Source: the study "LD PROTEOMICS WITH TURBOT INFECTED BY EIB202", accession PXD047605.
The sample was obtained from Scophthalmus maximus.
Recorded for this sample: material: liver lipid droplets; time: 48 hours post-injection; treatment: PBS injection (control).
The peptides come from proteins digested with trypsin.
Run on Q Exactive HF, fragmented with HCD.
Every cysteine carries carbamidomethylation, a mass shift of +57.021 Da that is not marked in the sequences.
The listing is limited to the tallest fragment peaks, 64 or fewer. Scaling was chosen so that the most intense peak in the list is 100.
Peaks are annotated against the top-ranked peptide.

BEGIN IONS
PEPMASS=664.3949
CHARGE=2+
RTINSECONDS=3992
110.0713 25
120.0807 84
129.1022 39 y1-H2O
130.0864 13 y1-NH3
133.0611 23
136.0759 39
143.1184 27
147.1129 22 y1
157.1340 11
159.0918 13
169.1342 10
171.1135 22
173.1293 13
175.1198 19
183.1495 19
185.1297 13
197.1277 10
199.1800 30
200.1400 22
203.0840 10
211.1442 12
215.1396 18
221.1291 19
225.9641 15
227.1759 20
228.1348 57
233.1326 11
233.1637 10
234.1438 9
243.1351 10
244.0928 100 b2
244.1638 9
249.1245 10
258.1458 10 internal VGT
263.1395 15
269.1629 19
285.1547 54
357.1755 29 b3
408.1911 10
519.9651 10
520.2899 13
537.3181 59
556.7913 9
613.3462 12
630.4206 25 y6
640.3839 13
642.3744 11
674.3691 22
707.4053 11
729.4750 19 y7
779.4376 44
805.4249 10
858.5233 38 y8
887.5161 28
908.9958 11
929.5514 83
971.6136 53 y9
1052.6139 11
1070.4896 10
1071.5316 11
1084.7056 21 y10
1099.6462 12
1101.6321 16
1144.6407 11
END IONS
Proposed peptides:
1. DQILEVGTVLLK - 0.99
Mods: none
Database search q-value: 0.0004
Precursor neutral mass: 1326.775 Da
Order taken from the database: D1-Q2, G7-L11